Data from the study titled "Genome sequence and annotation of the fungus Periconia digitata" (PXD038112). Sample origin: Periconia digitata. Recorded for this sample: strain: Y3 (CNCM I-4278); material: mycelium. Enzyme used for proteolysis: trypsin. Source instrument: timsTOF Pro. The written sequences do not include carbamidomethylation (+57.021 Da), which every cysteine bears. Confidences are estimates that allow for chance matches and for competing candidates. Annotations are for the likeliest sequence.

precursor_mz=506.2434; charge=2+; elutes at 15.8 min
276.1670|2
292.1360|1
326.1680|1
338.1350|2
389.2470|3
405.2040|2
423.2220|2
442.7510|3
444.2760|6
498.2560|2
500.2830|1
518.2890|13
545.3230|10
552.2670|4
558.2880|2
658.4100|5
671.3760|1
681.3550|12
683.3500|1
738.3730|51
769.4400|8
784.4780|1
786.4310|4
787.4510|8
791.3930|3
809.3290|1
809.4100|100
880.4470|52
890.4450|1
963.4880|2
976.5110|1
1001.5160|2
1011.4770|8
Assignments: {"276.1670": "y2 +TR", "389.2470": "y3 +L", "518.2890": "y4 +E", "681.3550": "y5 +Y", "738.3730": "y6 +G", "809.4100": "y7 +A", "405.2040": "y7++", "880.4470": "y8 +A", "500.2830": "y4-H2O", "791.3930": "y7-H2O"}
Best hit: MAAGYELTR
How sure: near certain, 99%
Close rivals: nothing close
PTMs: none
Error: -13.1 ppm
Bond coverage: 7 of 8
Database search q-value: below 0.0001
From protein: Letm1 RBD domain-containing protein (PDIGIT_LOCUS2231, A0A9W4U4E5)
Protein's organism: Periconia digitata
Measured neutral mass: 1010.472 Da